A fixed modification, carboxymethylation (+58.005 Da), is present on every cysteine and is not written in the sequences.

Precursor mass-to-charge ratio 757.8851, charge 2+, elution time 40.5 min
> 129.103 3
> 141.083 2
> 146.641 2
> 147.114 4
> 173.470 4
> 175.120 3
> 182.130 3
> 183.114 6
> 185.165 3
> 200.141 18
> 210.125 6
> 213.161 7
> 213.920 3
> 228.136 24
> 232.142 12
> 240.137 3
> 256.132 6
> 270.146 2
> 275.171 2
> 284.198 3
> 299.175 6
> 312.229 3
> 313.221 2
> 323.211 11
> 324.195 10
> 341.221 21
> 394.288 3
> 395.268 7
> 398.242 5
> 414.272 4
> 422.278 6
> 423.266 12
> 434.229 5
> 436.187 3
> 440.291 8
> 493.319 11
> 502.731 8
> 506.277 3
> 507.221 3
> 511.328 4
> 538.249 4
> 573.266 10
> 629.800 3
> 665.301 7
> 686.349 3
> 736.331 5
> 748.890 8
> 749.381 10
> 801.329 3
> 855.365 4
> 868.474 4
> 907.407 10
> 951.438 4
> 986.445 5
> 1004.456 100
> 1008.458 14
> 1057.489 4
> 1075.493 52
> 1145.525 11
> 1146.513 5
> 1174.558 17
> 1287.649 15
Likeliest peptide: QVLVAPGNAGTACAGK
Estimated confidence: 0.99
PTMs: only the fixed ones | Share of listed intensity explained: 74% | Backbone bonds with an ion: 11 of 15 | Protein: Trifunctional purine biosynthetic protein adenosine-3 (Gart, Q64737) | Position in protein: 29-44 | Protein's organism: Mus musculus | Order not fixed by the main ion series: Q1-V2, G7-N8, G10-T11, A14-G15
Peak labels:
129.10	y1-H2O
147.11	y1
185.17	internal VL-CO
200.14	a2
210.13	b2-H2O
213.16	internal VL
228.14	b2
275.17	y3
284.20	internal LVA
312.23	internal VLV
323.21	b3-H2O
324.20	b3-NH3
341.22	b3
422.28	b4-H2O
423.27	b4-NH3
436.19	y4
440.29	b4
493.32	b5-H2O
502.73	y11²⁺
507.22	y5
511.33	b5
538.25	y12²⁺
665.30	y7
736.33	y8
748.89	parent-H2O²⁺
749.38	parent-NH3²⁺
907.41	y10
986.45	y11-H2O
1004.46	y11
1057.49	y12-H2O
1075.49	y12
1174.56	y13
1287.65	y14

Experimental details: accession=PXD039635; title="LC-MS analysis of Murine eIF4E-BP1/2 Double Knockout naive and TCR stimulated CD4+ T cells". The sample was obtained from Mus musculus. Sample details: material: CD4+ T cells. The digesting enzyme was trypsin. These spectra were measured on Orbitrap Fusion.